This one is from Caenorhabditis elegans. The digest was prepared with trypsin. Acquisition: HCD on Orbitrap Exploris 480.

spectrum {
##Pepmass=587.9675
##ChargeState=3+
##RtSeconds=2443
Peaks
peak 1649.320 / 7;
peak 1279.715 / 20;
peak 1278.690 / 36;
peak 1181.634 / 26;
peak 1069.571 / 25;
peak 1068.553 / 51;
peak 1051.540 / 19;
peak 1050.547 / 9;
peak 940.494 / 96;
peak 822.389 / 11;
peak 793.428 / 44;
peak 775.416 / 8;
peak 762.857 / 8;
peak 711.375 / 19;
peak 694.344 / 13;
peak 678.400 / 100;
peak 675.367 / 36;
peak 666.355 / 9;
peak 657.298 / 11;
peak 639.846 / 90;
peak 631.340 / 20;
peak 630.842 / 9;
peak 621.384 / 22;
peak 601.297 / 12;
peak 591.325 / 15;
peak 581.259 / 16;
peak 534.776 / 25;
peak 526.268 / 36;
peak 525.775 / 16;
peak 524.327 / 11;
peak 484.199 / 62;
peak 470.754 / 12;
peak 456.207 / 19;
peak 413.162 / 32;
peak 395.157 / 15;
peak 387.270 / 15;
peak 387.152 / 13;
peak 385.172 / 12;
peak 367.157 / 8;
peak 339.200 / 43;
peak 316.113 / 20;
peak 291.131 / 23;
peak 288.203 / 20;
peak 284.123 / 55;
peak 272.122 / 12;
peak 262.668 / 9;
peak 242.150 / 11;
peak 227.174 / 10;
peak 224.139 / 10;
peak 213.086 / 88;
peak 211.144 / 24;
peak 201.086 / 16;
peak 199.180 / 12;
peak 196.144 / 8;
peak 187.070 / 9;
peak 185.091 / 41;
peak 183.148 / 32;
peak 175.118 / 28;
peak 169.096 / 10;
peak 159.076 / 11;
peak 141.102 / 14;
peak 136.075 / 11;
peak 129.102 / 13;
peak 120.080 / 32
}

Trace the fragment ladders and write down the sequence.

A neutral mass of 1760.881 Da follows from the precursor at m/z 587.9675 with charge 3+.

Here is the y series, read from the C-terminus and starting from water plus a proton (19.018):
y1 175.118: +156.100 = R
y2 288.203: +113.085 = L/I
y3 387.270: +99.067 = V
y4 524.327: +137.057 = H
y5 621.384: +97.057 = P
y6 678.400: +57.016 = G
y7 793.428: +115.028 = D
y8 940.494: +147.066 = F
y9 1068.553: +128.059 = Q
y10 1181.634: +113.081 = L/I
y11 1278.690: +97.056 = P
From the final y ion to the full peptide (MH+): 483.20 = unidentified residues

The b ladder begins at 1.007 (a proton) and is read from the N-terminus:
b2 213.086: +212.079 = perhaps D + P (order unknown)
b3 284.123: +71.037 = A
b4 413.162: +129.039 = E
b5 484.199: +71.037 = A
b6 581.259: +97.060 = P
b7 694.344: +113.085 = L/I
b8 822.389: +128.045 = Q

Sequence with mass gaps: [212.079]AEAPLQFDGPHVLR. L stands for leucine or isoleucine, which have the same mass.

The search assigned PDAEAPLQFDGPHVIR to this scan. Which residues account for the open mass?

The gap of 212.079 is PD, calculated 212.080.
The whole peptide comes to 1760.885 Da, against 1760.881 measured.

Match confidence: 0.99
Fragment ions:
immonium F: 120.080
internal-AP-CO: 141.102
internal-DA-CO: 159.076
internal-AP: 169.096
y1: 175.118
internal-PL-CO: 183.148
a2: 185.091
internal-DA: 187.070
internal-AE: 201.086
internal-PL: 211.144
b2: 213.086
internal-LQ: 242.150
y4++: 262.668
internal-AEA: 272.122
b3: 284.123
y2: 288.203
internal-DAE: 316.113
internal-PLQ: 339.200
a4: 385.172
internal-DAEA: 387.152
y3: 387.270
b4-H2O: 395.157
b4: 413.162
a5: 456.207
y8++: 470.754
b5: 484.199
y4: 524.327
y9-H2O++: 525.775
y9-NH3++: 526.268
y9++: 534.776
b6: 581.259
y10++: 591.325
internal-PLQFD: 601.297
y5: 621.384
y11-H2O++: 630.842
y11-NH3++: 631.340
y11++: 639.846
y12-H2O++: 666.355
y12++: 675.367
y6: 678.400
b7: 694.344
y14++: 775.416
y7: 793.428
b8: 822.389
y8: 940.494
y9-H2O: 1050.547
y9-NH3: 1051.540
y9: 1068.553
y10: 1181.634
y11: 1278.690